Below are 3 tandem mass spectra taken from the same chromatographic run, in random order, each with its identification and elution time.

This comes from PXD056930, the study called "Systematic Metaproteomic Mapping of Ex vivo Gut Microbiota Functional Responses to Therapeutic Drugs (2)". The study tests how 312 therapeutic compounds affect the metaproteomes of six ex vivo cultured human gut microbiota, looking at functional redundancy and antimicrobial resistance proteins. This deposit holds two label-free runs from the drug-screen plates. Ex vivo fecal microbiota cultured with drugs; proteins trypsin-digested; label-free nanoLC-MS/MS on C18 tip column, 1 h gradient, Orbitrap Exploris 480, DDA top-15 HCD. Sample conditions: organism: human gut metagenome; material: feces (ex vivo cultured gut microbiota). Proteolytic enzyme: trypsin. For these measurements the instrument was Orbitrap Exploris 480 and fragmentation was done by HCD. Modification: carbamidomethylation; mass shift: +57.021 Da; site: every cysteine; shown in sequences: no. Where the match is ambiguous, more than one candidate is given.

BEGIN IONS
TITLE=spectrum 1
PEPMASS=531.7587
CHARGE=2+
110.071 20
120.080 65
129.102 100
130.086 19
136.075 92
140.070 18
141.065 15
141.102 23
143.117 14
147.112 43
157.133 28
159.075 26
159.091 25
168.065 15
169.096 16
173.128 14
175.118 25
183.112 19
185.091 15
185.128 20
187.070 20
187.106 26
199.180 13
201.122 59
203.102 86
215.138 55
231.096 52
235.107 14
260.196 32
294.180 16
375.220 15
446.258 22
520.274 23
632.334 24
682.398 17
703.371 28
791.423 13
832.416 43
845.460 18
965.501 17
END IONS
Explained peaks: 129.102 y1-H2O | 130.086 y1-NH3 | 147.112 y1 | 159.091 immonium W | 203.102 a2 | 231.096 b2 | 260.196 y2 | 375.220 y3 | 446.258 y4 | 632.334 y5 | 703.371 y6 | 832.416 y7
Plausible peptides:
  TEEAWADLK (secure, 99%)
tR = 29.3 min

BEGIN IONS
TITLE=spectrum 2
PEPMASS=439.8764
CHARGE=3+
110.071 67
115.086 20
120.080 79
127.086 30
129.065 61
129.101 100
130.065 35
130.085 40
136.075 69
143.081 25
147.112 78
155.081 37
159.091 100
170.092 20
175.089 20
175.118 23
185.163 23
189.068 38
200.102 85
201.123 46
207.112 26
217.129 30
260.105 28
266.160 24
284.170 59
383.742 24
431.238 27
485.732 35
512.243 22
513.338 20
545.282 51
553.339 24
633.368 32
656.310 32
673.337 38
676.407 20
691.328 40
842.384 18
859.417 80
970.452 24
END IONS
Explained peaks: 110.071 immonium H | 115.086 int AA-CO | 120.080 immonium F | 129.065 int GA | 129.101 y1-H2O | 130.085 y1-NH3 | 143.081 int AA | 147.112 y1 | 159.091 immonium W | 189.068 b2 | 200.102 int AQ | 260.105 b3 | 266.160 y2-H2O | 284.170 y2 | 431.238 y3 | 485.732 y7-NH3(2+) | 545.282 y4 | 656.310 y5-NH3 | 673.337 y5 | 842.384 y6-NH3 | 859.417 y6 | 970.452 y7-NH3
Plausible peptides:
  MGAAQWQNFHK (secure, 99%)
tR = 25.4 min

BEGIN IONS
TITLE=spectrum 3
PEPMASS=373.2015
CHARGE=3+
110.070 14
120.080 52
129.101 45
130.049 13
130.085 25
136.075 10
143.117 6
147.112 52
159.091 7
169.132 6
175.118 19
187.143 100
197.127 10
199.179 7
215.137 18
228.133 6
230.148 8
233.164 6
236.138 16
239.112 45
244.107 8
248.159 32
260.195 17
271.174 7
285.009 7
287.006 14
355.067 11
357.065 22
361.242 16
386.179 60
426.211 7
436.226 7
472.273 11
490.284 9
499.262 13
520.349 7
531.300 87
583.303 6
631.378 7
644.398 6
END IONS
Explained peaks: 110.070 immonium H | 120.080 immonium F | 129.101 y1-H2O | 130.085 y1-NH3 | 147.112 y1 | 187.143 int LT-CO | 197.127 int LT-H2O | 215.137 int LT | 230.148 y2-H2O | 239.112 b2 | 248.159 y2 | 361.242 y3 | 386.179 b3 | 472.273 y4-H2O | 490.284 y4 | 499.262 b4
Plausible peptides:
  THFLEELTK (secure, 99%)
tR = 30.5 min